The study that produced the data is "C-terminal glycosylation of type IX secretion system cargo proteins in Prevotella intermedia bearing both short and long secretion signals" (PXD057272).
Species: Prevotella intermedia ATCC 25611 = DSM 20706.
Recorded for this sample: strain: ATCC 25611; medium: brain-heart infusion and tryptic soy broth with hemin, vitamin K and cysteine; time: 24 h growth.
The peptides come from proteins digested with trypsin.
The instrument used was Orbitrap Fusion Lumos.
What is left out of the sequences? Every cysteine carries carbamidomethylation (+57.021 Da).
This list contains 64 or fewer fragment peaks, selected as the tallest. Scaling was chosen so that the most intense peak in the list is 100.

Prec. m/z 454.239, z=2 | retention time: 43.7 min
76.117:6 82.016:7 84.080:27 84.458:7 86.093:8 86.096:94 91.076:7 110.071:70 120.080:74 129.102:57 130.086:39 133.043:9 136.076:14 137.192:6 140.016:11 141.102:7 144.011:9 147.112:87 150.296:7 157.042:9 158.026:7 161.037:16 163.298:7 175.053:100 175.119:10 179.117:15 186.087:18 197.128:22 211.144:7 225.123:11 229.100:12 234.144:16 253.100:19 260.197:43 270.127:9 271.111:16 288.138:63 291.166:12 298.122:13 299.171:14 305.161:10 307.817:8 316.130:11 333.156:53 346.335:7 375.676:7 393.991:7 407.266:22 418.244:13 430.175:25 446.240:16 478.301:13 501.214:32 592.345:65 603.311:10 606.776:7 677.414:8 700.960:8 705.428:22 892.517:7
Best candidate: (+42.01)-CINAFIK
Conf.: 0.90
Modified residues: acetylation on the N-terminus; Cleavages seen: 6 of 6; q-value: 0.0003; Protein's organism: Prevotella intermedia; Neutral mass: 906.463 Da
Identified fragments:
76.117 6 unassigned
82.016 7 unassigned
84.080 27 Imm-K-NH3
84.458 7 unassigned
86.093 8 unassigned
86.096 94 Imm-L/I
91.076 7 unassigned
110.071 70 unassigned
120.080 74 Imm-F
129.102 57 y1-H2O
130.086 39 y1-NH3
133.043 9 Imm-C(cam)
136.076 14 unassigned
137.192 6 unassigned
140.016 11 unassigned
141.102 7 unassigned
144.011 9 unassigned
147.112 87 y1
150.296 7 unassigned
157.042 9 unassigned
158.026 7 unassigned
161.037 16 unassigned
163.298 7 unassigned
175.053 100 a1
175.119 10 unassigned
179.117 15 unassigned
186.087 18 internal NA
197.128 22 unassigned
211.144 7 unassigned
225.123 11 unassigned
229.100 12 unassigned
234.144 16 unassigned
253.100 19 unassigned
260.197 43 y2
270.127 9 unassigned
271.111 16 unassigned
288.138 63 a2
291.166 12 unassigned
298.122 13 b2-H2O
299.171 14 internal INA
305.161 10 unassigned
307.817 8 unassigned
316.130 11 b2
333.156 53 internal NAF
346.335 7 unassigned
375.676 7 unassigned
393.991 7 unassigned
407.266 22 y3
418.244 13 unassigned
430.175 25 b3
446.240 16 internal INAF
478.301 13 y4
501.214 32 b4
592.345 65 y5
603.311 10 unassigned
606.776 7 unassigned
677.414 8 unassigned
700.960 8 unassigned
705.428 22 y6
892.517 7 unassigned